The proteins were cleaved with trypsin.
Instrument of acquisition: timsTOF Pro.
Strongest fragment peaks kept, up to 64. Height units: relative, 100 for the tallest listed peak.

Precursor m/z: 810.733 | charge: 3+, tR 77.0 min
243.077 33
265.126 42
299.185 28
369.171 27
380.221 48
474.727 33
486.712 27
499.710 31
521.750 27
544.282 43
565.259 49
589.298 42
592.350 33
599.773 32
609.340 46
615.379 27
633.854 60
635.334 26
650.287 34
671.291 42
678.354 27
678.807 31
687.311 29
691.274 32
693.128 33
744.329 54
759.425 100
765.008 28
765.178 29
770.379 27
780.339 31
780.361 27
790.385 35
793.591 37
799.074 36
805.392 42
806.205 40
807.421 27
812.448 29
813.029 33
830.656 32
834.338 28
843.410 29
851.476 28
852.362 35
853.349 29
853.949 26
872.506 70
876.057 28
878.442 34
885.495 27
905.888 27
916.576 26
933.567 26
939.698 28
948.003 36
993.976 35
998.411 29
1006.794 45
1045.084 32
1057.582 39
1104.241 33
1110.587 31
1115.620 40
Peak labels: 759.425 is y7, 380.221 is y7(2+), 872.506 is y8, 1057.582 is y11, 852.362 is b8, 834.338 is b8-18, 998.411 is b9-17
Top hit: FGM[+15.9949]ADQVSYISTGGGALLEAIEGK (confidence 0.60); alternatively something unlisted (confidence 0.40)
Observed mass: 2429.177 Da